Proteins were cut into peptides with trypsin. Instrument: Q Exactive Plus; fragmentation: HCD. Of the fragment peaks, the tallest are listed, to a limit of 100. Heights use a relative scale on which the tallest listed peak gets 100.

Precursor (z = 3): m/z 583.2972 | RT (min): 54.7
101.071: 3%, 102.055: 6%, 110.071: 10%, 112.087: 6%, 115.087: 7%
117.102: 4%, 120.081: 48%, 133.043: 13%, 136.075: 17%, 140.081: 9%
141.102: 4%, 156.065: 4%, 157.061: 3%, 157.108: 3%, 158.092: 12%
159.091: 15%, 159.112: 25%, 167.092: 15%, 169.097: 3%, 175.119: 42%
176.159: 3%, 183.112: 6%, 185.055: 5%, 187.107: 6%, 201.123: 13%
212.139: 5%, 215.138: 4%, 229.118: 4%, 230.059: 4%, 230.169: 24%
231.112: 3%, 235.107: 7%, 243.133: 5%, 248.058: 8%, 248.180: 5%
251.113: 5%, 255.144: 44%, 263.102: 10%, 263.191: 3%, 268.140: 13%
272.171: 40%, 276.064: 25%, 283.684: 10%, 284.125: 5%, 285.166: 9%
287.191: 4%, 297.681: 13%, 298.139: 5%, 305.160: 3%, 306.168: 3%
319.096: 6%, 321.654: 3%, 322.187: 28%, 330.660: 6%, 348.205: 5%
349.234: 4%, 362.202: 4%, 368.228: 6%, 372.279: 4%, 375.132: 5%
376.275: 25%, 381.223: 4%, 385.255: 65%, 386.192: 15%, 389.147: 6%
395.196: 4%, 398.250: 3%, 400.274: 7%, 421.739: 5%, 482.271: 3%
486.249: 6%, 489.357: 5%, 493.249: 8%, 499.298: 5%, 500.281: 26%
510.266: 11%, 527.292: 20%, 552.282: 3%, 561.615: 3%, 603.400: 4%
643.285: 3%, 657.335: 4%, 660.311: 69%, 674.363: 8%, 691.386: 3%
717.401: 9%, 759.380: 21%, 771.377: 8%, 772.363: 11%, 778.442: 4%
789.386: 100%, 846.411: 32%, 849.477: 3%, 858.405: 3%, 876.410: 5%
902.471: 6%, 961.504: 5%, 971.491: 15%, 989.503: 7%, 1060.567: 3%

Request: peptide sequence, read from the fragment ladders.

With m/z 583.2972 and charge 3+, the precursor has a neutral mass of 1746.870 Da.

y series | from C-terminus | start H2O + H+ (19.018):
y1 175.119: +156.101 = R
y2 272.171: +97.052 = P
y3 385.255: +113.084 = L/I
y4 500.281: +115.026 = D
y5 660.311: +160.030 = C(+57.02)
y6 759.380: +99.069 = V
y7 846.411: +87.031 = S
Step from the final y ion to the whole peptide (MH+): 901.47 = residues not identified by this step

Reading from the N-terminal end, the b series starts at a proton (1.007):
b2 285.166: +284.159 = perhaps Q + R (order unknown)
b3 398.250: +113.084 = L/I
b4 527.292: +129.042 = E
b5 674.363: +147.071 = F
b6 789.386: +115.023 = D
b7 902.471: +113.085 = L/I
b8 989.503: +87.032 = S

Sequence with mass gaps: [284.159]LEFDLSVC[+57.0215]DLPR. I and L are not distinguished.

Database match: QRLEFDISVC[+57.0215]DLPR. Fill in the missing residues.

284.159: QR, 284.160 by calculation
Peptide mass: 1746.872 Da (calculated).

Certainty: high, 99%
Ions assigned:
  101.071 a1
  102.055 immonium E
  112.087 immonium R-17
  120.081 immonium F
  133.043 immonium C(cam)
  157.108 y1-18
  158.092 y1-17
  159.112 int SV-28
  169.097 int SV-18
  175.119 y1
  183.112 int IS-18
  187.107 int SV
  201.123 int IS
  215.138 int LE-28
  229.118 int DI
  235.107 int FD-28
  243.133 int LE
  255.144 y2-17
  263.102 int FD
  268.140 b2-17
  272.171 y2
  276.064 int C[+57.0215]D
  285.166 b2
  321.654 y5-18^2
  330.660 y5^2
  368.228 y3-17
  375.132 int VC[+57.0215]D
  381.223 b3-17
  385.255 y3
  386.192 b6-18^2
  389.147 int C[+57.0215]DL
  395.196 b6^2
  398.250 b3
  482.271 y4-18
  486.249 b8-18^2
  499.298 a4
  500.281 y4
  510.266 b4-17
  527.292 b4
  643.285 y5-17
  657.335 b5-17
  660.311 y5
  674.363 b5
  759.380 y6
  771.377 b6-18
  772.363 b6-17
  789.386 b6
  846.411 y7
  902.471 b7
  961.504 a8
  971.491 b8-18
  989.503 b8